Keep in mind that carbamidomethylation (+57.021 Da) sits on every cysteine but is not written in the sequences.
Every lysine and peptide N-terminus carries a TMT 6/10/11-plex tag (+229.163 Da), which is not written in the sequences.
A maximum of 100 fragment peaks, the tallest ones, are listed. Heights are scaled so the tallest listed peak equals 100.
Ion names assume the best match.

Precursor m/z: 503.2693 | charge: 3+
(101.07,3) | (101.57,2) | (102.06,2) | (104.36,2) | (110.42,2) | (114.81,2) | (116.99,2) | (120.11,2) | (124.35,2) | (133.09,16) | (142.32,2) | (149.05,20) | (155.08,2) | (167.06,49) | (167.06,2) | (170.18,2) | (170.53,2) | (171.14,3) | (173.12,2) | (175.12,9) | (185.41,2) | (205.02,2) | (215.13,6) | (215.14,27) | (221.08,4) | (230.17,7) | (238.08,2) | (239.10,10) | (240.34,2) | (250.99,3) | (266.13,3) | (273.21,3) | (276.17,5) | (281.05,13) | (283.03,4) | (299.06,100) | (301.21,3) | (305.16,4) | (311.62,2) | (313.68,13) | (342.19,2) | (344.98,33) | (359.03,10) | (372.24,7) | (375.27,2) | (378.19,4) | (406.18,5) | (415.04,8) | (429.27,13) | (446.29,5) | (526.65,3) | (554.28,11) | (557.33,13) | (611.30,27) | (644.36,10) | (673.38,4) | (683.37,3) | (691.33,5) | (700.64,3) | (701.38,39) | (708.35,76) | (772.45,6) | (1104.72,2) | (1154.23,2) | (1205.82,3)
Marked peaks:
175.12,y1
554.28,y5
611.30,y6
708.35,y7
301.21,b1
372.24,b2
429.27,b3
557.33,b4
644.36,b5
701.38,b6
691.33,y7-NH3
683.37,b6-H2O
273.21,a1
673.38,a6
406.18,int. PGGGH
101.07,imm. Q
230.17,tag ion
Peptide: AAGQSGVPGGGHQR, 99%
Mods: only the fixed ones
Precursor error: +0.4 ppm
Matched intensity: 37%
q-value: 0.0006
Species: Homo sapiens
Neutral mass: 1506.786 Da
Stretches of unproven order: G10-Q13

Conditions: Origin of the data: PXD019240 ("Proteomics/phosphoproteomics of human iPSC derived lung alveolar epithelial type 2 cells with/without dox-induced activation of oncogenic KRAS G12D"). The specimen is from Homo sapiens. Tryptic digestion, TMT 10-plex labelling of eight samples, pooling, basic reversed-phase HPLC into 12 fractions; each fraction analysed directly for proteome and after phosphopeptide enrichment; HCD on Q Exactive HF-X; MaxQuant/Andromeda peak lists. The sample: strain: iPSC line with NKX2-1 GFP and SFTPC tdTomato reporters; material: iPSC-derived alveolar epithelial type 2 cells; genotype: doxycycline-inducible KRAS G12D in AAVS1; extract: whole proteome; tmt mix: doxycycline vs vehicle. The digestion used trypsin. Instrument: Q Exactive HF-X. Note that fragments of known charge are reported as if singly charged.